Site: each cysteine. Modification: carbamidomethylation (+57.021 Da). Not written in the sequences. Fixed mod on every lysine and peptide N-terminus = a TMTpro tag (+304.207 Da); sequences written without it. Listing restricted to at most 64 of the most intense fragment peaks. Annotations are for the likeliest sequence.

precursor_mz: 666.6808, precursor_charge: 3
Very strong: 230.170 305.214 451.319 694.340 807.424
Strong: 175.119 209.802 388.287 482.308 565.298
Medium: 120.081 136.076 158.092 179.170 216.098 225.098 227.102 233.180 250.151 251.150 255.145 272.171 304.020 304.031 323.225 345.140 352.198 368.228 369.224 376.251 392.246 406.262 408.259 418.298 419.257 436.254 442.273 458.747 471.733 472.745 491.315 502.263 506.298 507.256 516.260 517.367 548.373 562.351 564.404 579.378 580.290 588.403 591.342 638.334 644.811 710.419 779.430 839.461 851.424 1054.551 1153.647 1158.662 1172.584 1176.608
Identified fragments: 216.098 = SQ internal, 225.098 = HS internal, 251.150 = LH internal, 305.214 = whole tag, 345.140 = SQE internal, 408.259 = a1, 436.254 = b1, 451.319 = y1, 472.745 = b5^2+, 507.256 = b6-18^2+, 516.260 = b6^2+, 562.351 = y2-17, 565.298 = b2, 579.378 = y2, 580.290 = b7^2+, 644.811 = b8^2+, 694.340 = b3, 710.419 = y3, 779.430 = a4, 807.424 = b4, 839.461 = y4, 1054.551 = y6
Top candidate: MEELHSQEMQK [99%]
Chemical formula: C72[13C]14H142N18[15N]4O27S2 | Calculated monoisotopic mass: 1997.0207 Da | Explained intensity: 51% | Bonds covered: 10 of 10 | Neutral mass: 1997.021 Da | Stretches of unproven order: none

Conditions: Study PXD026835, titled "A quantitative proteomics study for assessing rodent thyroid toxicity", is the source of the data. Sample: Rattus norvegicus. Cleavage enzyme: trypsin. Instrument: Q Exactive HF; fragmentation: HCD.